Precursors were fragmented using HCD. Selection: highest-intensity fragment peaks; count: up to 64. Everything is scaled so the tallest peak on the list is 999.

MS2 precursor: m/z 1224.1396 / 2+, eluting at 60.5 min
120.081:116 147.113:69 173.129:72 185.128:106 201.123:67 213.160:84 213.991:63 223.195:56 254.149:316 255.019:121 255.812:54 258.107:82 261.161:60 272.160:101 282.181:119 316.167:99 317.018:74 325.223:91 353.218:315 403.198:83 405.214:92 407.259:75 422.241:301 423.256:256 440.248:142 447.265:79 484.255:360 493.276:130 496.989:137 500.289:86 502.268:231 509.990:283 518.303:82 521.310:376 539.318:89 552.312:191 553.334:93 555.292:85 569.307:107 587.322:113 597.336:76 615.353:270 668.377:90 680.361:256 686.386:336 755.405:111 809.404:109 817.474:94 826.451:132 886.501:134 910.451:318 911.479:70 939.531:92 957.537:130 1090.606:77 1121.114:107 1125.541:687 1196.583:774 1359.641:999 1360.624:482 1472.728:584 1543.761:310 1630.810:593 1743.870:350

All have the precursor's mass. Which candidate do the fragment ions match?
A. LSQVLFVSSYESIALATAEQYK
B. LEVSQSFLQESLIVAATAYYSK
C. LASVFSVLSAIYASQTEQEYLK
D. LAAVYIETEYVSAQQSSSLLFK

The answer is LASVFSVLSAIYASQTEQEYLK, option C.

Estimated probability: 99%
Explained peaks: 1359.641 (y11), 1196.583 (y10), 1125.541 (y9), 1472.728 (y12), 1743.870 (y15), 686.386 (b7-H2O), 910.451 (y7), 254.149 (b3-H2O), 353.218 (b4-H2O), 1543.761 (y13), 423.256 (y3), 680.361 (y5), 886.501 (b9-H2O), 957.537 (b10-H2O), 120.081 (immonium F), 587.322 (b6-H2O), 809.404 (y6), 185.128 (b2), 272.160 (b3), 817.474 (b8), 405.214 (int(ASVF)), 500.289 (b5-H2O), 213.160 (int(VL)), 258.107 (int(EQ)), 173.129 (int(LS-CO)), 147.113 (y1), 201.123 (int(LS))